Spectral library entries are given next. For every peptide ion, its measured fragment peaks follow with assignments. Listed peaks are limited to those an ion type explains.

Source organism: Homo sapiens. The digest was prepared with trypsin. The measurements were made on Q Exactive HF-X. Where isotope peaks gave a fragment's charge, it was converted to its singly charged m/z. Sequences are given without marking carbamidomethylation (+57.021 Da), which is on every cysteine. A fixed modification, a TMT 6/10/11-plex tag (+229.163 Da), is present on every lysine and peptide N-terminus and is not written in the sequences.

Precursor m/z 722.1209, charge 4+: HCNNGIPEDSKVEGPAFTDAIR
110.071	3	imm. H
175.119	8	y_1
199.108	3	internal PE-CO
227.103	3	internal PE
230.170	11	cleaved tag
359.240	13	y_3
367.229	9	b_1
499.265	3	a_2
527.260	5	b_2
575.314	2	y_5
613.308	2	a_3
641.302	10	b_3
727.351	8	a_4
738.318	6	b_4-NH3
755.345	23	b_4
784.372	5	a_5
786.420	9	internal PEDSK
795.339	17	b_5-NH3
812.367	100	b_5
885.490	3	internal PEDSKV
890.471	5	y_8
897.456	13	a_6
925.451	8	b_6
947.494	13	y_9
1076.537	7	y_10
1175.604	3	y_11
1619.895	19	y_13
1734.924	8	y_14
1863.965	6	y_15
1943.003	5	y_16-H2O
1961.017	72	y_16
Probability: 99%

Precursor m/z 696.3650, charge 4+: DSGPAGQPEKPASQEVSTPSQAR
101.071	11	imm. Q
175.119	24	y_1
186.087	19	internal GQ
230.170	51	cleaved tag
489.251	91	b_3
558.300	76	y_5
584.361	34	internal PEK
586.304	38	b_4
629.346	19	a_5
657.341	71	b_5
659.348	16	y_6
714.361	54	b_6
746.379	73	y_7
814.429	17	a_7
842.421	41	b_7
845.448	21	y_8
974.487	17	y_9
1357.670	17	y_13
1397.780	11	a_10
1425.776	40	b_10
1714.929	18	y_14
1937.994	23	b_15
1941.025	100	y_16
Probability: 99%